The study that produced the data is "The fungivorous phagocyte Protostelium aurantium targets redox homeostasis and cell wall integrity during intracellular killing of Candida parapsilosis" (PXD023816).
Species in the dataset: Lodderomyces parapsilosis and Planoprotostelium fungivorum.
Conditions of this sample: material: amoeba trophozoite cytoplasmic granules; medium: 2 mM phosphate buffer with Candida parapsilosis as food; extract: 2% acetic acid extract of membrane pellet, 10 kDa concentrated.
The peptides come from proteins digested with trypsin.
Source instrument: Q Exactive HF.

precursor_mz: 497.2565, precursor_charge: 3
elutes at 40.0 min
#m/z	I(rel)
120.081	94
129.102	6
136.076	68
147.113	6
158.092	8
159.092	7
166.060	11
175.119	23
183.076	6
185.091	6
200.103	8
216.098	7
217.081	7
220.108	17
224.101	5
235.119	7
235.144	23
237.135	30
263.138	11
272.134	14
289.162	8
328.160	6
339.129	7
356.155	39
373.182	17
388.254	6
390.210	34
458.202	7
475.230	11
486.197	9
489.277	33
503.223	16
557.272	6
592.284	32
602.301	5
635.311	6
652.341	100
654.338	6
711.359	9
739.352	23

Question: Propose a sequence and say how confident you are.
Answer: {"VHPSGNFVYVTNR": "99%"}

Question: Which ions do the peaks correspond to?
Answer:
- immonium F, 120.08
- immonium Y, 136.08
- y1-NH3, 158.09
- y1, 175.12
- PS internal, 185.09
- TN internal, 216.10
- HP internal, 235.12
- VY-CO internal, 235.14
- b2, 237.14
- VY internal, 263.14
- y2-NH3, 272.13
- y2, 289.16
- PSGN internal, 356.16
- y3-NH3, 373.18
- y3, 390.21
- y4, 489.28
- PSGNF internal, 503.22
- b6, 592.28
- y5-NH3, 635.31
- y5, 652.34
- a7, 711.36
- b7, 739.35

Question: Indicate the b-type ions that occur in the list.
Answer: b2, b6 and b7.

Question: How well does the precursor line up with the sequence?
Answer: The m/z calculates to 497.2564, so the error is +0.2 ppm.